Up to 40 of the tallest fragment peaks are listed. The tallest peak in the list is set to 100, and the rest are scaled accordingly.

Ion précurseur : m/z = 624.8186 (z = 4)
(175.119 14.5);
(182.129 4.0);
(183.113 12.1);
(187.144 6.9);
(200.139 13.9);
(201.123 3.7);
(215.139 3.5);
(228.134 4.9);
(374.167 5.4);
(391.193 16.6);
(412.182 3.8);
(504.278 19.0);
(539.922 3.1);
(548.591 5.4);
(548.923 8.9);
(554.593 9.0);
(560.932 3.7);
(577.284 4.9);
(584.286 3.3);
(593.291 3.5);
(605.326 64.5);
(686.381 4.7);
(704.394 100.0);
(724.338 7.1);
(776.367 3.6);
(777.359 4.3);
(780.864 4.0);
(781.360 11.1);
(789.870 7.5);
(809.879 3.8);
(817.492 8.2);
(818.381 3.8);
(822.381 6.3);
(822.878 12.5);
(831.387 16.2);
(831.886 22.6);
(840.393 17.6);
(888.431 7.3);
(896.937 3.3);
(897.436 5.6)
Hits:
  QVSDGVAHIHASFN[Deamidated]NTIVTITDR, probability 0.45
  QVSDGVAHIHASFNN[Deamidated]TIVTITDR, probability 0.35
Neutral mass: 2495.245 Da
Identified fragments under the best match:
(175.119 14.5) [y(1)];
(182.129 4.0) [unknown];
(183.113 12.1) [internal VT-H2O];
(187.144 6.9) [internal TI-CO];
(200.139 13.9) [a(2)];
(201.123 3.7) [internal VT];
(215.139 3.5) [internal TI];
(228.134 4.9) [b(2)];
(374.167 5.4) [y(3)-NH3];
(391.193 16.6) [y(3)];
(412.182 3.8) [b(4)-H2O];
(504.278 19.0) [y(4)];
(539.922 3.1) [unknown];
(548.591 5.4) [unknown];
(548.923 8.9) [unknown];
(554.593 9.0) [unknown];
(560.932 3.7) [unknown];
(577.284 4.9) [unknown];
(584.286 3.3) [unknown];
(593.291 3.5) [b(12)-NH3 2+];
(605.326 64.5) [y(5)];
(686.381 4.7) [y(6)-H2O];
(704.394 100.0) [y(6)];
(724.338 7.1) [b(14)-NH3 2+];
(776.367 3.6) [b(8)-H2O];
(777.359 4.3) [b(8)-NH3];
(780.864 4.0) [b(15)-H2O 2+];
(781.360 11.1) [b(15)-NH3 2+];
(789.870 7.5) [b(15) 2+];
(809.879 3.8) [unknown];
(817.492 8.2) [unknown];
(818.381 3.8) [unknown];
(822.381 6.3) [unknown];
(822.878 12.5) [unknown];
(831.387 16.2) [b(16)-H2O 2+];
(831.886 22.6) [b(16)-NH3 2+];
(840.393 17.6) [b(16) 2+];
(888.431 7.3) [unknown];
(896.937 3.3) [b(17) 2+];
(897.436 5.6) [b(17) 2+ 13C]

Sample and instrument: Conditions of this sample: method: data-dependent acquisition. Digest: trypsin. The data were collected using HCD fragmentation.